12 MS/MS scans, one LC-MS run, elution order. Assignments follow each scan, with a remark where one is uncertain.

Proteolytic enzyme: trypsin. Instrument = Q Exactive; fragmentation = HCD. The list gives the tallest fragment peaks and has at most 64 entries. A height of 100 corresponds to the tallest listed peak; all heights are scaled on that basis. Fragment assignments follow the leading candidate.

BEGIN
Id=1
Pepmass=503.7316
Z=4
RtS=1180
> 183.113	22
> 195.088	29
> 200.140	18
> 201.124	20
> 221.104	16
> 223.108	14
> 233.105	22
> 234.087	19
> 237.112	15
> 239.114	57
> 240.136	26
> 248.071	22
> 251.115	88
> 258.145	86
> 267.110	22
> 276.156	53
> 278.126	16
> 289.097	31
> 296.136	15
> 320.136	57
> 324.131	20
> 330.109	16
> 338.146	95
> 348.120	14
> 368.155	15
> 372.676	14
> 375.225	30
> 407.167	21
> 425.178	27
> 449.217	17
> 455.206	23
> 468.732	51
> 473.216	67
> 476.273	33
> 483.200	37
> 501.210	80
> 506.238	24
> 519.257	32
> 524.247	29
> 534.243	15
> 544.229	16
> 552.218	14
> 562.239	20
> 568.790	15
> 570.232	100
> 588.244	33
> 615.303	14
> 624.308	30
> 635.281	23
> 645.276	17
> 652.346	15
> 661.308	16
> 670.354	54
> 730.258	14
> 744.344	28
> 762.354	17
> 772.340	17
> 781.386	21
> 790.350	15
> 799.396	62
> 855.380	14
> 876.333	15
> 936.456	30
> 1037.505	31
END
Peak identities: b5-H2O (570.23), b3 (338.15), b2 (251.12), y2-H2O (258.15), b4 (501.21), a4 (473.22), y7 (799.40), internal-TH (239.11), b3-H2O (320.14), y6 (670.35), y2 (276.16), y8++ (468.73), b4-H2O (483.20), b5 (588.24), y4 (476.27), y9++ (519.26), y9 (1037.51), internal-C[Carbamidomethyl]Q (289.10), y8 (936.46), y3 (375.23), y11-NH3++ (624.31), internal-GH (195.09), internal-THEG (425.18), internal-HE (267.11), b2-H2O (233.11), internal-SC[Carbamidomethyl] (248.07), internal-VT-H2O (183.11), y7-H2O (781.39), internal-HEG (324.13), internal-VT (201.12), internal-GHT-H2O (278.13), internal-TH-H2O (221.10), internal-GHT (296.14), y10++ (568.79), b7 (876.33), internal-THE (368.16), y6-H2O (652.35), b6-H2O (730.26)
Top candidate: [Delta:H(2)C(2)]-HSSYSC[Carbamidomethyl]QVTHEGHTVEK (85%)
Modified residues: an acetaldehyde adduct on the N-terminus and carbamidomethylation on C6
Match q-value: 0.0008
Precursor neutral mass: 2010.897 Da
Stretches of unproven order: H1-S2, C6-Q7, G12-H13, E16-K17

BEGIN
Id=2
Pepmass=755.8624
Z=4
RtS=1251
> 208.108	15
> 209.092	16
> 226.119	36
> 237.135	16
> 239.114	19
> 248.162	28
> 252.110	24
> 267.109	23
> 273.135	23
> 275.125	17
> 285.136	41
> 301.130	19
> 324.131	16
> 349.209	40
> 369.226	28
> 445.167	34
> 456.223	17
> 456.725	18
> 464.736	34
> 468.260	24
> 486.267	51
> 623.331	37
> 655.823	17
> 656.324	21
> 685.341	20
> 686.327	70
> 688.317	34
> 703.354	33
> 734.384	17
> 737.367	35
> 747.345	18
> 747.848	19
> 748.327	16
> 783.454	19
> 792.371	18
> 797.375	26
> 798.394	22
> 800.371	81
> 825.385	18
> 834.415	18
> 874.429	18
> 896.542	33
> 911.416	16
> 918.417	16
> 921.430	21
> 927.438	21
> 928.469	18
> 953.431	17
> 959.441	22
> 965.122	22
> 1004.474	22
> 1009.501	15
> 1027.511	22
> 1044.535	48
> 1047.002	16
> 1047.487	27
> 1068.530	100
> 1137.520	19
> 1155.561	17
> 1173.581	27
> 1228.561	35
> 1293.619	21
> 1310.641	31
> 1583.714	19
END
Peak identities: y4 (486.27), y9 (1044.54), y3 (349.21), y5 (623.33), b2-NH3 (226.12), y6 (737.37), b7++ (464.74), y11 (1310.64), y2 (248.16), y10 (1173.58), y4-H2O (468.26), y9-NH3 (1027.51), y14++ (798.39), y11++ M+1 (656.32), y11-NH3 (1293.62), y7 (874.43), b7 (928.47), b7-NH3++ M+1 (456.73), y10-H2O (1155.56), y11++ (655.82), b7-NH3++ (456.22), internal-HEG (324.13), b12-NH3++ (748.33), y18++ (1047.00)
Top candidate: KNWVERN[Deamidated]SYSC[Carbamidomethyl]SVVHEGLHNHHTTK (25%); or KNWVER[Deamidated]NSYSC[Carbamidomethyl]SVVHEGLHNHHTTK (10%)
The peaks do not settle the modification site.
Precursor neutral mass: 3019.420 Da

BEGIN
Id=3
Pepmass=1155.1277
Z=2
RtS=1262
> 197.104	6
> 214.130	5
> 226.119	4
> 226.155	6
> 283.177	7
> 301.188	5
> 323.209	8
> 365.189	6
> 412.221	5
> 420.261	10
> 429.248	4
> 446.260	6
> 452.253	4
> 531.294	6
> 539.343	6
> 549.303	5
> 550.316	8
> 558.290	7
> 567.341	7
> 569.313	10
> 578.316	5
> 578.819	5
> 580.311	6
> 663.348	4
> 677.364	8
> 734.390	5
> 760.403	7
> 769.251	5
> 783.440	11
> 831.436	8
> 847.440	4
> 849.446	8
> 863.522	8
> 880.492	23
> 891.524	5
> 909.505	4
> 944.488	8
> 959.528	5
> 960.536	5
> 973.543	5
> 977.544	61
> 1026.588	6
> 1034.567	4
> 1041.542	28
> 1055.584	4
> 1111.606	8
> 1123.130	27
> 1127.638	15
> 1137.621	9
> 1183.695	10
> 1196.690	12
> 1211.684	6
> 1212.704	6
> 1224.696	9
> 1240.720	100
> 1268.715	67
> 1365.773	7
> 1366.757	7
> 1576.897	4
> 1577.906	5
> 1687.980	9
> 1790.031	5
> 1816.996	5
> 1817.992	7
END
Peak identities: a11 (1240.72), b11 (1268.72), y9-CH4SO (977.54), y9 (1041.54), precursor-CH4SO++ (1123.13), y8-CH4SO (880.49), y7-CH4SO (783.44), internal-PPPK (420.26), b10-H2O++ (569.31), b15 (1687.98), b10-H2O (1137.62), a8 (863.52), internal-PPPKEQ (677.36), internal-PPK (323.21), y8 (944.49), b5-NH3 (550.32), b16 M+1 (1817.99), b12 (1365.77), y5-CH4SO (558.29), b5 (567.34), a5 (539.34), internal-PPKEQ (580.31), b2-NH3 (197.10), y3 (365.19), internal-PPPKE (549.30), b10++ M+1 (578.82), b10++ (578.32), b8 (891.52), b16 (1817.00), y3-CH4SO (301.19), b2 (214.13), y4-CH4SO (429.25), internal-PPKE (452.25), y7 (847.44)
Top candidate: GRPK[Carbamidomethyl]APQVYTIPPPKEQM[Oxidation]AK (70%)
Precursor neutral mass: 2308.241 Da

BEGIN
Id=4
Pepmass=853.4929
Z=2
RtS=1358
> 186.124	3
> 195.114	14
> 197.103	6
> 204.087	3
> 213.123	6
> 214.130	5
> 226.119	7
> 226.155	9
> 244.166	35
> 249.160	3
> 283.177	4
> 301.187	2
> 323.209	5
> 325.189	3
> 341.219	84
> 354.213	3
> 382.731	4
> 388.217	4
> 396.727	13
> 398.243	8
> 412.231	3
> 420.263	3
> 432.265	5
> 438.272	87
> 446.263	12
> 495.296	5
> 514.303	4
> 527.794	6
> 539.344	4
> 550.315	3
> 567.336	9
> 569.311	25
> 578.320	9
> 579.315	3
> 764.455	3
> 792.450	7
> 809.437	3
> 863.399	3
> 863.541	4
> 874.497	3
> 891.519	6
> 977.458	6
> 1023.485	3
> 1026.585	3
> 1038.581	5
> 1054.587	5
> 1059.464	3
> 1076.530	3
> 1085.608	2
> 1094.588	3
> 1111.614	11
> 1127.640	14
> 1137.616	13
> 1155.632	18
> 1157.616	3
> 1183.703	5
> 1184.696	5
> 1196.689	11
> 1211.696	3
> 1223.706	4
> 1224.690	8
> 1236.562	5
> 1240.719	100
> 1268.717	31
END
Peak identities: a11 (1240.72), y4 (438.27), y3 (341.22), y2 (244.17), b11 (1268.72), b10-H2O++ (569.31), b10 (1155.63), internal-PP (195.11), a10 (1127.64), b7++ (396.73), b10-H2O (1137.62), b8++ (446.26), b10++ (578.32), b5 (567.34), y2-H2O (226.16), b7 (792.45), internal-PQ (226.12), b8 (891.52), b9++ (527.79), b2-NH3 (197.10), b2 (214.13), b9 (1054.59), y3-H2O (323.21), a5 (539.34), internal-PK[Carbamidomethyl] (283.18), b7-NH3++ (388.22), b5-NH3 (550.32), a7 (764.46), a9 (1026.59), b8-NH3 (874.50), internal-PQV (325.19), y4-H2O (420.26), internal-PK[Carbamidomethyl]A (354.21)
Top candidate: GRPK[Carbamidomethyl]APQVYTIPPPK (70%)
Precursor neutral mass: 1704.971 Da

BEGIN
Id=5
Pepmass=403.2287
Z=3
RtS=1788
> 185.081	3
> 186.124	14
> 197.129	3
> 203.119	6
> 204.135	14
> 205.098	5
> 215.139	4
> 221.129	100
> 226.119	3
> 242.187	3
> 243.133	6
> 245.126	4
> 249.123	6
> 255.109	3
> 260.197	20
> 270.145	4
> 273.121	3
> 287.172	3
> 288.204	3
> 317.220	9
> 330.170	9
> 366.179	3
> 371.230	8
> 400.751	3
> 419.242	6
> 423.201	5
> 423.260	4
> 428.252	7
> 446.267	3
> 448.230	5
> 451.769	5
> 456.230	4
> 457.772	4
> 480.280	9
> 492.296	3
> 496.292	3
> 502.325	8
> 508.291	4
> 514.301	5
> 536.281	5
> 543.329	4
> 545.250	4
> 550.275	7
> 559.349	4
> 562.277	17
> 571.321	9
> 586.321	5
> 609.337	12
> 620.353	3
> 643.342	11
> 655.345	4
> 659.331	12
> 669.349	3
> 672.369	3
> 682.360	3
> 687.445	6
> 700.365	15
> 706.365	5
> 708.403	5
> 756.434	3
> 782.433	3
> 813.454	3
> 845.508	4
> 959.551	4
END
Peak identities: no ion series assigned
Top candidate: no reliable match
Precursor neutral mass: 1206.664 Da

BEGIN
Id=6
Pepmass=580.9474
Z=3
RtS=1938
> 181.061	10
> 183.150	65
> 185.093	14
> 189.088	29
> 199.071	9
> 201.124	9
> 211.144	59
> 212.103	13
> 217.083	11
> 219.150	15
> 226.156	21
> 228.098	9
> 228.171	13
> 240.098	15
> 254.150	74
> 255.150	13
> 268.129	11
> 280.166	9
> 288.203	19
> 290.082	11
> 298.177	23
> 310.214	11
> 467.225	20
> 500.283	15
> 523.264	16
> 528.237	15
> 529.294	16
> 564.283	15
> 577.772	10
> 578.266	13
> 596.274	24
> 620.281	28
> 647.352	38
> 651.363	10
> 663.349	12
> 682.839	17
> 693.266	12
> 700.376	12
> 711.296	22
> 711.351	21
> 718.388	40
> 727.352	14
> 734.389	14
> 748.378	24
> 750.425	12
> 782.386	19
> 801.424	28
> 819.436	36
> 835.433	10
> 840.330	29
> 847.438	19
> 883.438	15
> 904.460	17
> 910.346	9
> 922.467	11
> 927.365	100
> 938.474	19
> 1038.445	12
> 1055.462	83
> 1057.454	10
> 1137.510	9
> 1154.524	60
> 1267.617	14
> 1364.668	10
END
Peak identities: y7 (927.37), y8 (1055.46), y9 (1154.52), y6 (840.33), b2 (189.09), internal-SPI (298.18), y11++ (682.84), y8++ (528.24), y10 (1267.62), y5 (693.27), y8-NH3 (1038.45), internal-PIV (310.21), y2-H2O (290.08), y9++ (577.77), y11 (1364.67), y7-NH3 (910.35), y9-NH3 (1137.51), internal-SPI-H2O (280.17)
Top candidate: TSTSPIVKSFNRN[Deamidated]EC[Carbamidomethyl] (65%); or TSTSPIVKSFN[Deamidated]RNEC[Carbamidomethyl] (35%)
The peaks do not settle the modification site.
Precursor neutral mass: 1739.820 Da

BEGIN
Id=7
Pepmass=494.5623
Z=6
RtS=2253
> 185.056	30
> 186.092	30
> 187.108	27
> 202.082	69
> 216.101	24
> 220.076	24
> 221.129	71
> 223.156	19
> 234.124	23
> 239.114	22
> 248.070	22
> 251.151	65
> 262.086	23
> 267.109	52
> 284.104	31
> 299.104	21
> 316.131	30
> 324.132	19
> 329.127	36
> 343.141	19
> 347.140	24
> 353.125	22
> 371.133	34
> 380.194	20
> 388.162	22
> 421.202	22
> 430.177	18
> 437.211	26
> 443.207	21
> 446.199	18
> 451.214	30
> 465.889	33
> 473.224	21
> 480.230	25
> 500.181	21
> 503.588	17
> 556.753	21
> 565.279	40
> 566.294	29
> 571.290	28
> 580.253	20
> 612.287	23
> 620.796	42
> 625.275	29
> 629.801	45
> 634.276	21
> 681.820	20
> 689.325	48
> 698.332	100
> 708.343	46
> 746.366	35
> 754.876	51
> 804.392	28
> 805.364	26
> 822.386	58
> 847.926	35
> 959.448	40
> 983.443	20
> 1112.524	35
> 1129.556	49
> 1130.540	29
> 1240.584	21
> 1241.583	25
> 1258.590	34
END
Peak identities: y11++ (698.33), b2 (202.08), internal-LH (251.15), y6 (822.39), internal-HE (267.11), y12++ (754.88), y9 (1129.56), y11-H2O++ (689.33), y5 (708.34), y10++ (629.80), y10-H2O++ (620.80), y7 (959.45), y9++ (565.28), internal-C[Carbamidomethyl]SV-H2O (329.13), y14++ (847.93), y9-NH3 (1112.52), y12-NH3++ (746.37), y10 (1258.59), b3-NH3 (371.13), y11+++ (465.89), b2-NH3 (185.06), internal-WE (316.13), y4 (571.29), internal-SV (187.11), y6-NH3 (805.36), y7++ (480.23), y10-NH3 (1241.58), internal-C[Carbamidomethyl]SV (347.14), internal-C[Carbamidomethyl]S-CO (220.08), internal-TC[Carbamidomethyl] (262.09), internal-HE-CO (239.11), b3 (388.16), internal-C[Carbamidomethyl]S (248.07), b4-NH3 (500.18), y10-H2O (1240.58), internal-LHE (380.19), internal-LH-CO (223.16), internal-HEG (324.13), internal-NWE (430.18), y12+++ (503.59)
Top candidate: SNWEAGNTFTC[Carbamidomethyl]SVLHEGLHNHH[Carbamidomethyl]TEK (35%); or SNWEAGNTFTC[Carbamidomethyl]SVLHEGLHNHHTEK[Carbamidomethyl] (20%); or SNWEAGNTFTC[Carbamidomethyl]SVLHEGLHNHHTE[Carbamidomethyl]K (10%); or SNWEAGNTFTC[Carbamidomethyl]SVLHEGLHNH[Carbamidomethyl]HTEK (5%)
The peaks do not settle the modification site.
Precursor neutral mass: 2961.330 Da

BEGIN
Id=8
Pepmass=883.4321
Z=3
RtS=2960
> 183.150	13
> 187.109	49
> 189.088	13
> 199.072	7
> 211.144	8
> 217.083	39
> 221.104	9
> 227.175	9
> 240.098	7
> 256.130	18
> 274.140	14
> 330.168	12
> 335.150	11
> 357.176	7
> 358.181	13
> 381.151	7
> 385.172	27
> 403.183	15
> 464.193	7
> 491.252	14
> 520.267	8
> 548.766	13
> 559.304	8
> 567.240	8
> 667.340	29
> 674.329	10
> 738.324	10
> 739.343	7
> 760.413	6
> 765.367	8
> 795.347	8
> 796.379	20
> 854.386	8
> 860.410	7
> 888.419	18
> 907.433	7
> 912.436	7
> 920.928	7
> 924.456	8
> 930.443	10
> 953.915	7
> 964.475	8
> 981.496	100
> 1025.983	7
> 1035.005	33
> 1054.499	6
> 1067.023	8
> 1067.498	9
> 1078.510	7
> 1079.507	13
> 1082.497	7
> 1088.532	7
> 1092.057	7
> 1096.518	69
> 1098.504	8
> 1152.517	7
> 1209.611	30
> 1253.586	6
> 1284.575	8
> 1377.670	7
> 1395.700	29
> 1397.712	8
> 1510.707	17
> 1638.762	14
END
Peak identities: y8 (1096.52), b2 (187.11), internal-SE (217.08), y16-CH4SO++ (1035.01), y9 (1209.61), y10 (1395.70), b4-H2O (385.17), b3-H2O (256.13), y13++ (888.42), y11 (1510.71), b4 (403.18), b3 (274.14), y12 (1638.76), internal-LP-CO (183.15), internal-PIM[Oxidation] (358.18), internal-SE-CO (189.09), y8++ (548.77), y8-NH3 (1079.51), internal-SEL (330.17), y2 (335.15), internal-PIM[Oxidation]HQD (738.32), internal-LP (211.14), y16++ (1067.02), y7-H2O (964.48), internal-HQD (381.15), y5 (739.34), internal-SE-H2O (199.07), y8-H2O (1078.51), y10-H2O (1377.67), y6-H2O (907.43), b11 (1253.59)
Top candidate: SVSELPIM[Oxidation]HQDWLNGK[Carboxymethyl]EFKC[Carbamidomethyl]R (60%); or SVSELPIM[Oxidation]HQDWLNGKEFK[Carboxymethyl]C[Carbamidomethyl]R (10%)
The peaks do not settle the modification site.
Precursor neutral mass: 2647.274 Da

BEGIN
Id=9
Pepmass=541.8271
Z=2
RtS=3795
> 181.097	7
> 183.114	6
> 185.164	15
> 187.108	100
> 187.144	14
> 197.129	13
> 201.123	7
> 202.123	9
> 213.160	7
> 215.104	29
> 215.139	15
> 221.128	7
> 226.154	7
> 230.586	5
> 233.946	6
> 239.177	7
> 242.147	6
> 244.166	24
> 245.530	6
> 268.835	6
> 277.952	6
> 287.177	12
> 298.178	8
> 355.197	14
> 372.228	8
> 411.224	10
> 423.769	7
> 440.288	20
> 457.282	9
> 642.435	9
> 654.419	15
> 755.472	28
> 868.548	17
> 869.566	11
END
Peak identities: a2 (187.11), b2 (215.10), y7 (755.47), y2 (244.17), y4 (440.29), y8 (868.55), y6 (654.42), internal-VL-CO (185.16), internal-LT (215.14), internal-LT-CO (187.14), internal-LT[Dehydrated] (197.13), b4-H2O (411.22), internal-TLT[Dehydrated] (298.18), internal-VL (213.16), internal-T[Dehydrated]P (181.10), y2-H2O (226.15)
Top candidate: DVLTITLT[Dehydrated]PK (80%); or DVLTIT[Dehydrated]LTPK (5%)
The peaks do not settle the modification site.
Precursor neutral mass: 1081.640 Da

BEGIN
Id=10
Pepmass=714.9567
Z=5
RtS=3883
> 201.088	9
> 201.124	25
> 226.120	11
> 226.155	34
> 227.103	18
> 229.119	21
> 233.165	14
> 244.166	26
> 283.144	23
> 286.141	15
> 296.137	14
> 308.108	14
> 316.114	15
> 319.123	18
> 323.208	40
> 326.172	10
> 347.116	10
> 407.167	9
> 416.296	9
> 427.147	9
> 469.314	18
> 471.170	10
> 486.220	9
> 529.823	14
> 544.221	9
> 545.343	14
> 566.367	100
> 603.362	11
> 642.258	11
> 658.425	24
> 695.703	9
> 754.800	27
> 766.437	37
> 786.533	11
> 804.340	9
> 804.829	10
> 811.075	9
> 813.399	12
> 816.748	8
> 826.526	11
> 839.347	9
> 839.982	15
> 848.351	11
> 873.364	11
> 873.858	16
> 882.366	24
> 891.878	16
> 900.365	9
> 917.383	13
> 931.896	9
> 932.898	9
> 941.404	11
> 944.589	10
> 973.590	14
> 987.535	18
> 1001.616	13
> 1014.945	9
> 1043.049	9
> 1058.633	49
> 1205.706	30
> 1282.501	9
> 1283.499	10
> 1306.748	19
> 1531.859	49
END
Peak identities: y10 (1058.63), y11 (1205.71), a2 (201.12), y5 (658.43), b2 (229.12), y12 (1306.75), internal-DLG (286.14), internal-AED (316.11), y10++ (529.82), y4 (545.34), y9 (1001.62), b8 (813.40), y11++ (603.36), y6 (786.53), internal-YC[Carbamidomethyl]F (471.17), y8 (944.59), b5 (544.22), y3 (416.30)
Top candidate: VEAEDLGVYYC[Carbamidomethyl]FQGSHFPYTFGGGTKLEIKR selected as M+2 (90%)
Modified residues: carbamidomethylation on C11
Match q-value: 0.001
Precursor neutral mass: 3569.747 Da (M+2 peak)
Stretches of unproven order: V1-E2, A3-D5, L6-V8, Y9-Y19, G24-T25, I29-R31

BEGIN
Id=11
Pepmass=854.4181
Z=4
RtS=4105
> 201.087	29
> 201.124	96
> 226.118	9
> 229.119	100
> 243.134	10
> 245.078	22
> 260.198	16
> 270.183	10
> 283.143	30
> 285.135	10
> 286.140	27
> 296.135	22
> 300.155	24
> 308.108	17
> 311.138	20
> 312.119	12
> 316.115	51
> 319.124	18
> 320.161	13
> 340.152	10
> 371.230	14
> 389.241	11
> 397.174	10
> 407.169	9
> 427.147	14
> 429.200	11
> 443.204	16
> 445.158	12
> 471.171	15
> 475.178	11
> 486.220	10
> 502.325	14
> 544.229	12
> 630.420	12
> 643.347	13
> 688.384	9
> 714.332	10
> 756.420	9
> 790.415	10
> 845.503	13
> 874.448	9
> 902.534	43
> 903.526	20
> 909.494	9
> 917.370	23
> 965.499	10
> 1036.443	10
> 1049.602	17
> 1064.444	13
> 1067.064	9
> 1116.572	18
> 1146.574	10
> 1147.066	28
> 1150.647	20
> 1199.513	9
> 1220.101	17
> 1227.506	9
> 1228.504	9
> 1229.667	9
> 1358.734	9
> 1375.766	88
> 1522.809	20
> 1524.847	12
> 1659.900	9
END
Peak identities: b2 (229.12), a2 (201.12), internal-AED (316.12), y9 (902.53), internal-DLG (286.14), b3 (300.16), y11 (1150.65), y10 (1049.60), y2 (260.20), internal-YC[Carbamidomethyl]F (471.17), y3-H2O (371.23), y4 (502.33), internal-GVY (320.16), y8 (845.50), internal-EAED (445.16), b5 (544.23), y5 (630.42), b4 (429.20), y3 (389.24), internal-LGV (270.18), b7 (714.33)
Top candidate: VEAEDLGVYYC[Carbamidomethyl]FQGSHFPYTFGGGTKLEIK selected as M+2 (90%)
Modified residues: carbamidomethylation on C11
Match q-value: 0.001
Precursor neutral mass: 3413.643 Da (M+2 peak)
Stretches of unproven order: V1-E2, L6-G7, V8-Y19, G23-T25, I29-K30

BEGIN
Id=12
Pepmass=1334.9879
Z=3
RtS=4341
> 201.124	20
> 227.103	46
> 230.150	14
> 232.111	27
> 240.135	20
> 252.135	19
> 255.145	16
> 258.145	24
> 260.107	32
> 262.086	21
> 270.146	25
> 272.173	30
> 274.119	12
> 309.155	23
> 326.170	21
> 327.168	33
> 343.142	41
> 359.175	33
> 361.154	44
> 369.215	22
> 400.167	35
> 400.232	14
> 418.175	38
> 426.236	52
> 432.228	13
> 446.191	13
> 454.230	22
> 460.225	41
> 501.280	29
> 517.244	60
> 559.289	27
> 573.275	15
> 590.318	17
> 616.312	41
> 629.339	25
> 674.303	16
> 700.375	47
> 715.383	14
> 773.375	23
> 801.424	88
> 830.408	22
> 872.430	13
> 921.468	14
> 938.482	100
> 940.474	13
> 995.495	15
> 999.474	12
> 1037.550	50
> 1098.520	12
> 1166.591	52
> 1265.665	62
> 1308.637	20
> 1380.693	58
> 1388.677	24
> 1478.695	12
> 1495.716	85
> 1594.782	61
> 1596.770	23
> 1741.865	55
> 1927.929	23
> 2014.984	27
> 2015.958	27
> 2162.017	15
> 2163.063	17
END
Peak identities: no ion series assigned
Top candidate: none found
Precursor neutral mass: 4001.942 Da